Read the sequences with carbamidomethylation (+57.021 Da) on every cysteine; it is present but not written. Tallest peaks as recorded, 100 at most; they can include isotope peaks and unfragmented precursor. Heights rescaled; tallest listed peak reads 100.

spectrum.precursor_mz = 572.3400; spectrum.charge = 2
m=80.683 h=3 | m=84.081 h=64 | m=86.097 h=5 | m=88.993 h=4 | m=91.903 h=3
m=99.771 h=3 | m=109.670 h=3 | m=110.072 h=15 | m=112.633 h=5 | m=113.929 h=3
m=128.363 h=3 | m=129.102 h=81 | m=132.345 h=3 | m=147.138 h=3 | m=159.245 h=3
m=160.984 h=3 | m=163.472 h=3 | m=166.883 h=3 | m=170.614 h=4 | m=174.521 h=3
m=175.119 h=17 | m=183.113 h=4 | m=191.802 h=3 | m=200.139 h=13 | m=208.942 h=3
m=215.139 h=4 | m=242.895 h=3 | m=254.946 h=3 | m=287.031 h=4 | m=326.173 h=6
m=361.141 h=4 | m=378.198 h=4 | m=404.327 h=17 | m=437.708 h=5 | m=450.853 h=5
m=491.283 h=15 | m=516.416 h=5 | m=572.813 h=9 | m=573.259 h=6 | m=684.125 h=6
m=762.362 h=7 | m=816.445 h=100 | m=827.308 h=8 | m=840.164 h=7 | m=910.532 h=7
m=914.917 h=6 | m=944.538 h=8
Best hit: KAKPVELGSSK
Probability: 0.99
Mods: none | Error: -0.4 ppm | Bond coverage: 5 of 10 | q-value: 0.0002 | Organism: Schistosoma mansoni
Peaks accounted for:
ion	m/z
immonium K-17	84.08
immonium L/I	86.10
y1-18	129.10
b2-17	183.11
b2	200.14
internal PVE	326.17
y4	378.20
y5	491.28
y8	816.45
b9	910.53
y9	944.54

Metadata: Biological source: Schistosoma mansoni. The sample was digested using trypsin.